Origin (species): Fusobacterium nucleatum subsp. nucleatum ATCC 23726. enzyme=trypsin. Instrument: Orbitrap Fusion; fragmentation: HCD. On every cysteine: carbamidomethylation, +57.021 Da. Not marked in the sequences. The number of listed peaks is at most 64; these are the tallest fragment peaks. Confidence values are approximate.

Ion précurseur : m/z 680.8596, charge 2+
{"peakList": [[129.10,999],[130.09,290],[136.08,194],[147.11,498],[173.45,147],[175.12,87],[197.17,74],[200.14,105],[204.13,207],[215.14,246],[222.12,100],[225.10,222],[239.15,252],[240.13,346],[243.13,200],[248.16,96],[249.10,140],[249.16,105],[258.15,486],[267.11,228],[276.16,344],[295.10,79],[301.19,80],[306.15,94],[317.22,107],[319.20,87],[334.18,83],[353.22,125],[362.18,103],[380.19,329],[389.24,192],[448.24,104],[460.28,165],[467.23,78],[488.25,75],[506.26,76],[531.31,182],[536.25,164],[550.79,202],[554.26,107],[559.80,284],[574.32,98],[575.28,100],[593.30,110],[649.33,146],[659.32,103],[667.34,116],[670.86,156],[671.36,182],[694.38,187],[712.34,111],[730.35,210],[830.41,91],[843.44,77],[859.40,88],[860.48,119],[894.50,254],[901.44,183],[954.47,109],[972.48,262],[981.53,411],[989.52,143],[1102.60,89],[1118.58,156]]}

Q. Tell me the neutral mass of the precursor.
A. 1359.705 Da, calculated as (m/z − 1.00728) × 2.

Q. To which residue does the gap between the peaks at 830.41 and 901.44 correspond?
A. The separation is 71.03, consistent with alanine (A) at residue mass 71.04.

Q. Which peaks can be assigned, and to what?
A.
129.10,y1-H2O
130.09,y1-NH3
136.08,Y immonium
147.11,y1
215.14,a2
225.10,internal HS
243.13,b2
249.10,internal EH-H2O
258.15,y2-H2O
267.11,internal EH
276.16,y2
306.15,internal YAA
334.18,b6^2
362.18,b3-H2O
380.19,b3
389.24,y3
460.28,y4
467.23,b4
531.31,y5
536.25,b5-H2O
550.79,y10-H2O^2
554.26,b5
559.80,y10^2
649.33,b6-H2O
667.34,b6
694.38,y6
830.41,b7
894.50,y8
901.44,b8
954.47,b9-H2O
972.48,b9
981.53,y9
1118.58,y10

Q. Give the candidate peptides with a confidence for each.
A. IEHSSIYAAIEK
Probability correct: 0.99
Probable co-eluting peptide: QKIEAELVEATK, charge 2, m/z 679.88; its peaks: y2 248.16, y3 319.20, y4 448.24, y8 860.48, y9 989.52, y10 1102.60